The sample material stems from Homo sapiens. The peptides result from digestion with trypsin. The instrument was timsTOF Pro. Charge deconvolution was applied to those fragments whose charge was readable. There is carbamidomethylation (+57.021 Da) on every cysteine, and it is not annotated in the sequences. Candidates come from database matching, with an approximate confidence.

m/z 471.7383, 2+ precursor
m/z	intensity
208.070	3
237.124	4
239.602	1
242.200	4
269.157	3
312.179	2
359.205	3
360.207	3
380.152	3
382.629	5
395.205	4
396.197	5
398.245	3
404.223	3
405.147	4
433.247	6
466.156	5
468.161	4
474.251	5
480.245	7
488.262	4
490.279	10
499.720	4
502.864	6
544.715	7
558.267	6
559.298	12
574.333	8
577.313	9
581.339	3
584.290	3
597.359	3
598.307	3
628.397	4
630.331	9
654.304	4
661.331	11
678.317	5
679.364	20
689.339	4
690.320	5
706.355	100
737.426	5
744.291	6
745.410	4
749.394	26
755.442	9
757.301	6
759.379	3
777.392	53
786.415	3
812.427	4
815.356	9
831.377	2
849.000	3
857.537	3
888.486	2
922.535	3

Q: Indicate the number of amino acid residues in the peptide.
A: Residue count: 8.

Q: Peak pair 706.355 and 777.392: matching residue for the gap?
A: Subtraction gives 71.037, which matches the residue mass of alanine (A) (71.037).

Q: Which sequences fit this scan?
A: RLYGSEAF
Match confidence: 0.95

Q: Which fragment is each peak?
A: b6+ = 706.355; b7+ = 777.392; a7+ = 749.394; b5-H2O+ = 559.298; b4+ = 490.279; b5+ = 577.313; y2+ = 237.124; a2+ = 242.200; b7-H2O+ = 759.379

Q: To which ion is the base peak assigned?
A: m/z 706.355 is b6+: the first 6 residues (RLYGSE), charge 1+.

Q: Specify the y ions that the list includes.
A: y2.